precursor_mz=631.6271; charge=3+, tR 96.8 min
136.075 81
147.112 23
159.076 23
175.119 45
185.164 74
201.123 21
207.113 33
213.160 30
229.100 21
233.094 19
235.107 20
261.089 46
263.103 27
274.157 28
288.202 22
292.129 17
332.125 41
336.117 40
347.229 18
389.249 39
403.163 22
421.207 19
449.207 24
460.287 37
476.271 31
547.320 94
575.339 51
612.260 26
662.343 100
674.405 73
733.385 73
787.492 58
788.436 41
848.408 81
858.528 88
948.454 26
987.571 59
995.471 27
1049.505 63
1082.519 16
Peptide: YGDLYQASFDADSATLR (0.99)
Elemental formula: C83H121N21O30 | Precursor mass error: +0.3 ppm | Matched intensity: 50% | Bond coverage: 13 of 16 | Protein: Integrator complex subunit 7 (INTS7, Q9NVH2) | Taxon: Homo sapiens | Order not fixed by the main ion series: Y1-D3, Q6-A7
Peaks accounted for: y1 at 175.119; y2 at 288.202; y3 at 389.249; y4 at 460.287; y5 at 547.320; y6 at 662.343; y7 at 733.385; y8 at 848.408; y9 at 995.471; y10 at 1082.519; b3 at 336.117; b4 at 449.207; b5 at 612.260; a4 at 421.207; internal AS at 159.076; internal SF-28 at 207.113; internal SF at 235.107; internal FD at 263.103; internal YQ at 292.129; immonium Y at 136.075

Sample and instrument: The sample was prepared from Homo sapiens. Sample conditions: strain: K562; treatment: none (nuclear proteome); extract: nuclear extract, FASP digest; method: label-free, SAX fractionation; fraction: SAX pH 3. Proteins were cut into peptides with trypsin. Fragmentation | HCD.